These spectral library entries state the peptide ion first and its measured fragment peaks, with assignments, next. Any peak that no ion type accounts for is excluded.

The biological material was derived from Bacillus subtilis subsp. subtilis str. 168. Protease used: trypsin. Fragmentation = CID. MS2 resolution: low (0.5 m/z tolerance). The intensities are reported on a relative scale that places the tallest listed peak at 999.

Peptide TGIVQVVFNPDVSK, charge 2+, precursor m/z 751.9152
• 234.2 = 35 (y2)
• 272.2 = 79 (b3)
• 343.3 = 42 (a4)
• 371.2 = 58 (b4)
• 481.3 = 55 (b5-H2O)
• 482.3 = 79 (b5-NH3)
• 499.3 = 110 (b5)
• 545.4 = 366 (y5)
• 546.4 = 66 (y5 M+1)
• 580.5 = 104 (b6-H2O)
• 598.3 = 330 (b6)
• 616.4 = 140 (y11²⁺)
• 659.4 = 425 (y6)
• 679.5 = 72 (b7-H2O)
• 697.5 = 300 (b7)
• 742.9 = 101 (prec-H2O²⁺)
• 806.5 = 728 (y7)
• 826.6 = 85 (b8-H2O)
• 844.6 = 210 (b8)
• 905.6 = 999 (y8)
• 940.6 = 61 (b9-H2O)
• 958.7 = 161 (b9)
• 987.7 = 174 (y9-NH3)
• 988.7 = 96 (y9-NH3 M+1)
• 1004.6 = 470 (y9)
• 1027.7 = 73 (a10)
• 1132.7 = 303 (y10)
• 1231.8 = 254 (y11)
• 1232.8 = 95 (y11 M+1)
• 1269.8 = 176 (b12)
• 1356.9 = 43 (b13)
How sure: near certain

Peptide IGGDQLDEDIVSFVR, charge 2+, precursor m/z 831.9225
• 421.3 = 91 (y3)
• 508.3 = 732 (y4)
• 607.4 = 488 (y5)
• 699.4 = 116 (b7)
• 720.5 = 262 (y6)
• 822.7 = 465 (prec-H2O²⁺)
• 943.4 = 157 (b9)
• 964.6 = 375 (y8)
• 1039.6 = 127 (b10-NH3)
• 1056.6 = 158 (b10)
• 1079.7 = 999 (y9)
• 1080.6 = 111 (y9 M+1)
• 1155.6 = 243 (b11)
• 1192.8 = 443 (y10)
• 1320.9 = 170 (y11)
How sure: near certain